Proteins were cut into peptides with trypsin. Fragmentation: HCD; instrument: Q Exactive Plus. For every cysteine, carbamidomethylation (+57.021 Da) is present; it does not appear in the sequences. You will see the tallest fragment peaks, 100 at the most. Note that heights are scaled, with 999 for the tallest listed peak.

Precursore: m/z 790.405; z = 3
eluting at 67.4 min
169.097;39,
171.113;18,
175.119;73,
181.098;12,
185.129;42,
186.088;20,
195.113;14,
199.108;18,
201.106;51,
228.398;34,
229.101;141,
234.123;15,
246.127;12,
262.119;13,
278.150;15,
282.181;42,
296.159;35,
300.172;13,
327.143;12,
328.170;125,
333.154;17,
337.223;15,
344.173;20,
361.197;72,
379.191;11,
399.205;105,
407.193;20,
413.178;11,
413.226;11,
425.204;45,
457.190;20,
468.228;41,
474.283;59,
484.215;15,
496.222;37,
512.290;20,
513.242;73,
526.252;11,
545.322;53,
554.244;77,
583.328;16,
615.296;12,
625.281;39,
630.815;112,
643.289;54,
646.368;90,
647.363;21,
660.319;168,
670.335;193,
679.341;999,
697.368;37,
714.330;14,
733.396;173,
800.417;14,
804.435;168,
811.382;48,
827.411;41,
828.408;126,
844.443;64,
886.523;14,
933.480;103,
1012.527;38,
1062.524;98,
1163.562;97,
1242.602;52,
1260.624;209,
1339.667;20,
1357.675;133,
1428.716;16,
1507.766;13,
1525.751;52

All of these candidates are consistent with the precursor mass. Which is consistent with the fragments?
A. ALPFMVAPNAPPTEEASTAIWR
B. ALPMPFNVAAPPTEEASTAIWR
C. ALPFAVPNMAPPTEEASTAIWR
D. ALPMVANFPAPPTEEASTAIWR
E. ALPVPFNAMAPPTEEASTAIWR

Pick D, ALPMVANFPAPPTEEASTAIWR. Matches (b and y ions) = 18 for A, 19 for B, 18 for C, 24 for D and 18 for E.

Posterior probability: 99%
Labelled peaks:
ion	m/z
y1+	175.12
y2+	361.20
y3+	474.28
y4+	545.32
y5+	646.37
y6+	733.40
y7+	804.44
y8+	933.48
y9+	1062.52
y10+	1163.56
y11+	1260.62
y11++	630.82
y12+	1357.68
y12++	679.34
y13+	1428.72
y14+	1525.75
b2+	185.13
b3+	282.18
b4+	413.23
b5+	512.29
b6+	583.33
b7+	697.37
b8+	844.44
b10+	1012.53
y2-NH3+	344.17
y11-H2O+	1242.60
y12-H2O+	1339.67
y12-H2O++	670.34
y14-H2O+	1507.77
y15-NH3++	828.41
b8-NH3+	827.41
internal PA	169.10
internal VA	171.11
internal PT-H2O	181.10
internal AN	186.09
internal PP	195.11
internal PT	199.11
internal PM-CO	201.11
internal PM	229.10
internal NF-CO	234.12
internal NF	262.12
internal PPT-H2O	278.15
internal PPT	296.16
internal IW	300.17
internal PMV	328.17
internal ANF	333.15
internal PMVA	399.21
internal PPTE	425.20
internal PTEE	457.19
internal PPTEE	554.24
internal PPTEEA	625.28
internal PMVANF	660.32